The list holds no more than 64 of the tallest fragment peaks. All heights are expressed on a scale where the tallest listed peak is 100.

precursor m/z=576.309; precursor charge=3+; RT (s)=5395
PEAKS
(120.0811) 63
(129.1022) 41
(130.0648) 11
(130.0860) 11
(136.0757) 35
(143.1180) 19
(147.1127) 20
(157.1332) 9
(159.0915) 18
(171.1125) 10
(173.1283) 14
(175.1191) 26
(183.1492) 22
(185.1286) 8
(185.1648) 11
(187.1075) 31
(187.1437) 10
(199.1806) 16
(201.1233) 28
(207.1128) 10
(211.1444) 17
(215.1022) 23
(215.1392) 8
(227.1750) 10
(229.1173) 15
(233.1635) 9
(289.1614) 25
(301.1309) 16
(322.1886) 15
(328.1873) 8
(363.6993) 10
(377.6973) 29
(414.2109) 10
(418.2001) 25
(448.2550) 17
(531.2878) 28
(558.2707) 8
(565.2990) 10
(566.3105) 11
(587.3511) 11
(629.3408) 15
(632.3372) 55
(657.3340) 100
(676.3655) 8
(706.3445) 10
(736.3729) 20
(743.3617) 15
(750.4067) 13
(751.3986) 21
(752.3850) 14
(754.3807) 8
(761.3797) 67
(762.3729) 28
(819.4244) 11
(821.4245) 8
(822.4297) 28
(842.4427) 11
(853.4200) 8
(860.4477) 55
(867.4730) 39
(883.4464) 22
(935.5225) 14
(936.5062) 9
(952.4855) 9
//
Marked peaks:
y1	175.1191
y2	289.1614
y3	418.2001
y4	531.2878
y5	632.3372
y6	761.3797
y7	860.4477
b2	301.1309
b3	414.2109
b5	558.2707
b6	657.3340
b7	754.3807
b7^2+	377.6973
b8	867.4730
y6-H2O	743.3617
y7-H2O	842.4427
b7-H2O	736.3729
a6	629.3408
int(IS-CO)	173.1283
int(PI-CO)	183.1492
int(TL-CO)	187.1437
int(IS)	201.1233
int(PI)	211.1444
int(TL)	215.1392
int(VE)	229.1173
Y immonium	136.0757
Best candidate: YHISGVPIVETLENR (secure)
Formula: C77H123N21O24
Cleavages seen: 12 of 14
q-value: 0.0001
Measured neutral mass: 1725.905 Da

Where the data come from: The proteins were cleaved with trypsin.